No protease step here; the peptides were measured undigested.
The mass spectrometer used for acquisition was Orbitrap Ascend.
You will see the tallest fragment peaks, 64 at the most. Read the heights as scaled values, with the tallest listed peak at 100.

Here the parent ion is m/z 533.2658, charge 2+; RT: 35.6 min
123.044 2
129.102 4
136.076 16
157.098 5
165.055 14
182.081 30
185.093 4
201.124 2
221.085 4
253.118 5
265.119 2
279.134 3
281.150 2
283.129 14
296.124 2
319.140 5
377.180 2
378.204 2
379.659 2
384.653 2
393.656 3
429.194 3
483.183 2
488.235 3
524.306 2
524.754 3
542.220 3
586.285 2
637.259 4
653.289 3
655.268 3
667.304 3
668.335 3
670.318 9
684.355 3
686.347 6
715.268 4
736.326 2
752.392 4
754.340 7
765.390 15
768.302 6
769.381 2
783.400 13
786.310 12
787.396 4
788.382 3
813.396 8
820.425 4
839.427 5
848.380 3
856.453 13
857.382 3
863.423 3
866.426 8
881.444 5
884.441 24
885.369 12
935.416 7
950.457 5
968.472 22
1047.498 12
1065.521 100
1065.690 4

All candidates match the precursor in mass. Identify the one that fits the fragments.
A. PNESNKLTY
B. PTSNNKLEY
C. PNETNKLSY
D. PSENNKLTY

Candidate D.

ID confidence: 99%
Assignments: 136.08 = Imm-Y, 157.10 = a2, 182.08 = y1, 185.09 = b2, 265.12 = y2-18, 283.13 = y2, 296.12 = b3-18, 378.20 = y3-18, 524.31 = y4, 524.75 = precursor-17^2, 542.22 = b5, 653.29 = b6-17, 670.32 = b6, 752.39 = y6, 765.39 = b7-18, 783.40 = b7, 856.45 = a8, 863.42 = y7-18, 866.43 = b8-18, 881.44 = y7, 884.44 = b8, 950.46 = y8-18, 968.47 = y8, 1065.52 = precursor
Further peaks fit a co-eluting peptide: MSEEHTAVY/2 at m/z 533.73, with 281.15 = y2, 715.27 = b6, 786.31 = b7, 848.38 = y7, 935.42 = y8